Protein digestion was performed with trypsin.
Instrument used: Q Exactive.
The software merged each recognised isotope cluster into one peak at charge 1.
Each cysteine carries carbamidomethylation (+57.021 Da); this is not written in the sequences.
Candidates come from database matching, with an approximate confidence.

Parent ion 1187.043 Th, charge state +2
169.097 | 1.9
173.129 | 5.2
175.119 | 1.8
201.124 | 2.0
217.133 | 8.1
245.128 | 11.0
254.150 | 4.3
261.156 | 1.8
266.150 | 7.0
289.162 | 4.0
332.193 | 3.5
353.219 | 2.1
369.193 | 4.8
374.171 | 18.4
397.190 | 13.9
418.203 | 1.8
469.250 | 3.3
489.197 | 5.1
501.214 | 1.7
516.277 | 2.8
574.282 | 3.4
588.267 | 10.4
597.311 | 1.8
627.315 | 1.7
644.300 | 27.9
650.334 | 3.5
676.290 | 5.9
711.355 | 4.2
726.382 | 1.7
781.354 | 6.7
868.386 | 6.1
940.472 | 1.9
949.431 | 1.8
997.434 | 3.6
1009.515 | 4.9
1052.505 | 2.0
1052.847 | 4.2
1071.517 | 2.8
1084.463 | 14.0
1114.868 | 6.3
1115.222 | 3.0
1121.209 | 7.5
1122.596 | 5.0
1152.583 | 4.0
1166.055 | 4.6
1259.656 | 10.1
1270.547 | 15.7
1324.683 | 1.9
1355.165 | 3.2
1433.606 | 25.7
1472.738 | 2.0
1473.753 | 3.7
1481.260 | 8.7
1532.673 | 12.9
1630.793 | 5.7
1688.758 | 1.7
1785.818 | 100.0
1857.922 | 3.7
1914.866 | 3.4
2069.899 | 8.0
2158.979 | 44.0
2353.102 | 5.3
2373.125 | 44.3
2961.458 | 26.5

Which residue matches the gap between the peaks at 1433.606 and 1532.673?
They sit 99.067 apart, and that matches valine (V) (residue mass 99.068).

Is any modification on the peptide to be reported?
Nope.

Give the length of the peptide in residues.
The peptide has 21 residues.

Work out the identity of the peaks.
y1+ 175.119, y3+ 289.162, y4+ 418.203, y6+ 644.300, y7+ 781.354, y8+ 868.386, y9+ 997.434, y10+ 1084.463, y11+ 1270.547, y12+ 1433.606, y13+ 1532.673, y15+ 1688.758, y16+ 1785.818, y17+ 1914.866, y19+ 2158.979, b5+ 588.267, b9+ 940.472, PF-CO internal 217.133, PF internal 245.128, PGV internal 254.150, PGVV internal 353.219, PFE internal 374.171, DPFE internal 489.197, PGVVY internal 516.277, PFEPGV internal 627.315

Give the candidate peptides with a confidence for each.
#1 VDPFEPGVVYWSESHPEEGGR	99%